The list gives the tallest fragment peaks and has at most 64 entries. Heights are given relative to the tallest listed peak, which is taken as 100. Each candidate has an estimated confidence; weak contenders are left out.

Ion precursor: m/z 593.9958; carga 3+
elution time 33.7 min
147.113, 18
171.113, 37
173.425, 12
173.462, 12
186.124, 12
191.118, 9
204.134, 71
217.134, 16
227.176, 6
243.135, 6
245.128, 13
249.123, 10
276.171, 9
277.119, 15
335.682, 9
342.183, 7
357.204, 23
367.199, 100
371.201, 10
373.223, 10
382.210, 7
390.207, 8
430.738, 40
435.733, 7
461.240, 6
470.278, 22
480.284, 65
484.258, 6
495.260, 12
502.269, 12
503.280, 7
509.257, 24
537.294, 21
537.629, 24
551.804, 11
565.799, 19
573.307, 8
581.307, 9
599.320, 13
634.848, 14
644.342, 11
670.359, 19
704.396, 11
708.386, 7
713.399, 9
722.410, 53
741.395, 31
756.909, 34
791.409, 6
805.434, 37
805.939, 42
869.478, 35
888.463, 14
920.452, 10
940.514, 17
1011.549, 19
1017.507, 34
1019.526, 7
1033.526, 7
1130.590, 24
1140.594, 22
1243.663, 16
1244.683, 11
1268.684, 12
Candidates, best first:
  VAPPFKEAAFEILYGK | high
Modifications: none
Molecular formula: C87H130N18O22
Bonds covered: 13 of 15
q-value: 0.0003
Organism: Fusobacterium nucleatum
Observed mass: 1778.966 Da
Residues the ladder does not order: V1-A2, E11-I12
Assignments:
147.113, 18 = y1+
171.113, 37 = b2+
173.425, 12 = ?
173.462, 12 = ?
186.124, 12 = y2-H2O+
191.118, 9 = ?
204.134, 71 = y2+
217.134, 16 = PF-CO internal
227.176, 6 = IL internal
243.135, 6 = EI internal
245.128, 13 = PF internal
249.123, 10 = FE-CO internal
276.171, 9 = FK internal
277.119, 15 = FE internal
335.682, 9 = ?
342.183, 7 = PPF internal
357.204, 23 = ?
367.199, 100 = y3+
371.201, 10 = ?
373.223, 10 = PFK internal
382.210, 7 = ?
390.207, 8 = ?
430.738, 40 = ?
435.733, 7 = ?
461.240, 6 = AFEI internal
470.278, 22 = PPFK internal
480.284, 65 = y4+
484.258, 6 = ?
495.260, 12 = ?
502.269, 12 = PFKE internal
503.280, 7 = ?
509.257, 24 = ?
537.294, 21 = y14+++
537.629, 24 = y14+++ 13C
551.804, 11 = ?
565.799, 19 = ?
573.307, 8 = PFKEA internal
581.307, 9 = ?
599.320, 13 = PPFKE internal
634.848, 14 = y11++
644.342, 11 = PFKEAA internal
670.359, 19 = PPFKEA internal
704.396, 11 = y6-H2O+
708.386, 7 = y12++
713.399, 9 = ?
722.410, 53 = y6+
741.395, 31 = ?
756.909, 34 = y13++
791.409, 6 = ?
805.434, 37 = y14++
805.939, 42 = y14++ 13C
869.478, 35 = y7+
888.463, 14 = ?
920.452, 10 = ?
940.514, 17 = y8+
1011.549, 19 = y9+
1017.507, 34 = ?
1019.526, 7 = ?
1033.526, 7 = ?
1130.590, 24 = ?
1140.594, 22 = y10+
1243.663, 16 = ?
1244.683, 11 = ?
1268.684, 12 = y11+

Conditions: The analysed material came from Fusobacterium nucleatum subsp. nucleatum ATCC 23726. Sample details: strain: ATCC 23726. Protease: trypsin. Fragmentation by HCD; spectra measured on Orbitrap Fusion.